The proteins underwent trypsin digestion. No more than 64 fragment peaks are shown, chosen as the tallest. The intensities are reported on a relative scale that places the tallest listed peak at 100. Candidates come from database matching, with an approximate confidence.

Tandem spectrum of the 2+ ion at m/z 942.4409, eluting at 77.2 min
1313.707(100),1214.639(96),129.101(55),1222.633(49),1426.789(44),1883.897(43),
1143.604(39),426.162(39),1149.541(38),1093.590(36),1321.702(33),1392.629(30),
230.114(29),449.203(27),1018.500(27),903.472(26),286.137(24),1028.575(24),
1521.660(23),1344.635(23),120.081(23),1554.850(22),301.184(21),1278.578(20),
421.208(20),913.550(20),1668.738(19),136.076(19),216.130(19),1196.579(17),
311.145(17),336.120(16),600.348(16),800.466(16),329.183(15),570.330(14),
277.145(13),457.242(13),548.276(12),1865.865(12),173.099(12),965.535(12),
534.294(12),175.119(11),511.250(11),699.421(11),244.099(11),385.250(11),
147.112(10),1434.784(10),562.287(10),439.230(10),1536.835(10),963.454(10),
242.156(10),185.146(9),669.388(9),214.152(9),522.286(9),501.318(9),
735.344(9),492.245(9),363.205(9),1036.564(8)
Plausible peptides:
1) SKFENEMDSFFSLFR	90%
PTMs: none | Chemical formula: C86H122N20O26S | Theoretical neutral mass: 1882.8560 Da | Matched intensity: 17% | Cleavages seen: 8 of 14 | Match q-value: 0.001 | Order taken from the database: S1-K2, S9-F14
Fragment ions: 1149.541 = y9; 1392.629 = y11; 1018.500 = y8; 903.472 = y7; 1521.660 = y12; 120.081 = imm F; 1278.578 = y10; 1668.738 = y13; 175.119 = y1; 492.245 = b4; 363.205 = b3
Likely co-fragmented peptide: TAGVQIVADDLTVTNPLR [z=2] - 230.114 = b3; 329.183 = b4; 457.242 = b5; 600.348 = y5; 800.466 = y7; 913.550 = y8; 1028.575 = y9; 1143.604 = y10; 1214.639 = y11; 1313.707 = y12; 1426.789 = y13; 1554.850 = y14